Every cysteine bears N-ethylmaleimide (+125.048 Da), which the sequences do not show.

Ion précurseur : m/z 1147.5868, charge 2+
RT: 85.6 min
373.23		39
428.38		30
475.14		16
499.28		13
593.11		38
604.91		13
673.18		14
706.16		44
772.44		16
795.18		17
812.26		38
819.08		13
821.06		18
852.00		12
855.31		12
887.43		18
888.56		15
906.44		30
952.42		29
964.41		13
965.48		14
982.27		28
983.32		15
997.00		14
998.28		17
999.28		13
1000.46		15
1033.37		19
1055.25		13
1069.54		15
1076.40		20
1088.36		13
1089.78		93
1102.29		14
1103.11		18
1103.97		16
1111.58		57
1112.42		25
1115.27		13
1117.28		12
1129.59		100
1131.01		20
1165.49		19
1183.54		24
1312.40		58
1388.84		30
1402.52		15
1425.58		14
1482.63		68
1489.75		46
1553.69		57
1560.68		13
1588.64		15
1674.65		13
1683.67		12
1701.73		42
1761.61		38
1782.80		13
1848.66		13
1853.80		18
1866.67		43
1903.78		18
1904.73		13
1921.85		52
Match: ALNAAATQAGIENYSIIGYPEK - 0.99
Modifications: none | Calculated mass: 2293.1590 Da | Mass error: +0.0 ppm | Explained intensity: 51% | Cleavages seen: 12 of 21
What each peak is:
mz,ion
373.23,y3
593.11,y5
706.16,y6
795.18,b9-NH3
812.26,b9
906.44,y8
964.41,b11-H2O
965.48,b11-NH3
982.27,b11
983.32,b11 M+1
1069.54,y9
1103.11,y21-H2O++
1111.58,b12
1112.42,b12 M+1
1165.49,y10-H2O
1183.54,y10
1312.40,y11
1425.58,y12
1482.63,y13
1553.69,y14
1560.68,a16
1588.64,b16
1683.67,b17-H2O
1701.73,b17
1782.80,y16
1853.80,y17
1903.78,b19-H2O
1904.73,b19-H2O M+1
1921.85,b19

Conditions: The protease here was trypsin. MS/MS on Orbitrap Fusion Lumos, fragmentation by CID. Fragment m/z values are accurate only to about 0.5.